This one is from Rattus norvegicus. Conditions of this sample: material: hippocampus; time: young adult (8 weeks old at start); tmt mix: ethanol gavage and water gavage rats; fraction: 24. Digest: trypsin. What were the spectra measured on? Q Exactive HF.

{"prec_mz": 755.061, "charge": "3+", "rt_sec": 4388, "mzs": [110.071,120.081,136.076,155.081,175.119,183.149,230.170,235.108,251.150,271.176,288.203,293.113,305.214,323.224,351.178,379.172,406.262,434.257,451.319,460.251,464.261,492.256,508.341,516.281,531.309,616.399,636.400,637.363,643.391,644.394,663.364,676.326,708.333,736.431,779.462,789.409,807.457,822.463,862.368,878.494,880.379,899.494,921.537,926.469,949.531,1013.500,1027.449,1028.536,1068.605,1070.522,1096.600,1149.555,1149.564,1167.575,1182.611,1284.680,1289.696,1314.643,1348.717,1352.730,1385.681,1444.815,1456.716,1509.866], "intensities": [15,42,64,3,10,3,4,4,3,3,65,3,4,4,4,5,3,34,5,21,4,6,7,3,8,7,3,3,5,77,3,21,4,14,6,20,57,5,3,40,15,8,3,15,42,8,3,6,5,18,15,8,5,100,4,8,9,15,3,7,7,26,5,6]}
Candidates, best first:
1. (tmtpro)-EPLYAAFPGSHLTN(deam)GDLR (98%)
Modified residues: a TMTpro tag on the N-terminus and deamidation on N14 | Intensity explained: 81% | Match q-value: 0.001 | Observed mass: 2262.161 Da
Assigned peaks:
110.071 → H immonium
120.081 → F immonium
136.076 → Y immonium
155.081 → int. PG
175.119 → y1+
235.108 → int. YA
251.150 → int. HL
271.176 → y2-NH3+
288.203 → y2+
305.214 → whole tag
379.172 → int. PGSH
406.262 → a1+
434.257 → b1+
460.251 → y4+
492.256 → int. PGSHL
516.281 → int. PLYAA
531.309 → b2+
616.399 → a3+
644.394 → b3+
676.326 → y6+
779.462 → a4+
789.409 → y7+
807.457 → b4+
878.494 → b5+
921.537 → a6+
926.469 → y8+
949.531 → b6+
1013.500 → y9+
1068.605 → a7+
1070.522 → y10+
1096.600 → b7+
1149.564 → y11-H2O+
1167.575 → y11+
1314.643 → y12+
1385.681 → y13+
1456.716 → y14+